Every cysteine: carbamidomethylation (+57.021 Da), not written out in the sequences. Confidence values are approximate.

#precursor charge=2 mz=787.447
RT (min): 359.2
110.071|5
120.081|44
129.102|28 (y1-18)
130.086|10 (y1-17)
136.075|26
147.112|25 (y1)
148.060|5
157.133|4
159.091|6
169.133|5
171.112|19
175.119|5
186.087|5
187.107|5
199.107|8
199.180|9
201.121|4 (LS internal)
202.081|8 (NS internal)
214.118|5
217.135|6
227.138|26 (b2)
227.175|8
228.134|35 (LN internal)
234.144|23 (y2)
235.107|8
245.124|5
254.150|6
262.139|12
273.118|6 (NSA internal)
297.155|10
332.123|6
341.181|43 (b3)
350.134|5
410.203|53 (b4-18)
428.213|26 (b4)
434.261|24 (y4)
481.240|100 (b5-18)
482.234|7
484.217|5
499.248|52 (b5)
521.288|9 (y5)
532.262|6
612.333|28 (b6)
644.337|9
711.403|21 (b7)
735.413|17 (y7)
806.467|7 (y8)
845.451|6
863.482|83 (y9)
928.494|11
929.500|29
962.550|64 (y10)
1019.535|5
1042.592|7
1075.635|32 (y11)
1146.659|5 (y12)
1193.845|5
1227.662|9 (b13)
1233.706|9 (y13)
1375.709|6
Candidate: (+42.01)-ALNSAIVGATLSSISK (prob. 99%)
Modifications: acetylation on the N-terminus
Chemical formula: C68H120N18O24
Monoisotopic mass: 1572.8723 Da
Intensity explained: 70%
Protein: Vinculin (TRIADDRAFT_58513, B3S2X0)
Neutral mass: 1572.879 Da

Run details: Taxonomy: Trichoplax sp. H2. Recorded for this sample: material: whole animals. The protein sample was treated with trypsin for digestion. MS/MS on Q Exactive, fragmentation by HCD.